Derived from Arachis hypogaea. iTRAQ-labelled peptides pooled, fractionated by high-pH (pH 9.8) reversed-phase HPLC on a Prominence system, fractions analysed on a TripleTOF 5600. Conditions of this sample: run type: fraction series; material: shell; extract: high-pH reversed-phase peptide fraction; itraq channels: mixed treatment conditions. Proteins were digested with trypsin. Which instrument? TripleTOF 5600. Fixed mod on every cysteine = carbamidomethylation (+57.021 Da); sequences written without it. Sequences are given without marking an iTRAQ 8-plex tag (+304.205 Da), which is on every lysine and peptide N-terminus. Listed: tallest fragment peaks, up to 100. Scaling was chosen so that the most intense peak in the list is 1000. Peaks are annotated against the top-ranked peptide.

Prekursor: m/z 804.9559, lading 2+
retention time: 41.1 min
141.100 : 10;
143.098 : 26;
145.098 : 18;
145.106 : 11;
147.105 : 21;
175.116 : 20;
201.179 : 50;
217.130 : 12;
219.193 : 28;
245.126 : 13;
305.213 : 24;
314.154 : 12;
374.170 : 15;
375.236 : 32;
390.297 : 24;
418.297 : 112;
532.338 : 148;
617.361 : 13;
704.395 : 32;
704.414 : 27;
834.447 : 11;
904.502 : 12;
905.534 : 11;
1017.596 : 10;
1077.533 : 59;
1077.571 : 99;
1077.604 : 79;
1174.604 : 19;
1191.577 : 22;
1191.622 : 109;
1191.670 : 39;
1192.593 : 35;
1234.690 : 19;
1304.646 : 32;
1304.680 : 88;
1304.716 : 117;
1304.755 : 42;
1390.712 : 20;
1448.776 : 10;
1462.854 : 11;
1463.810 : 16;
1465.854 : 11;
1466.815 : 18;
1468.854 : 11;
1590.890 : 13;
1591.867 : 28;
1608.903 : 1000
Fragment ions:
y1 175.116
y3 375.236
y5 617.361
y6 704.395
y9 1077.571
y10 1191.622
b1 418.297
b2 532.338
y2-NH3 245.126
a1 390.297
int(PFE) 374.170
whole tag 305.213
Rank 1: LNPFESLELSR
ID confidence: high, 99%
Mods: only the fixed ones | Chemical formula: C65[13C]7H117N18[15N]O22 | Precursor mass error: +9.1 ppm | Organism: Arachis hypogaea | Observed mass: 1607.897 Da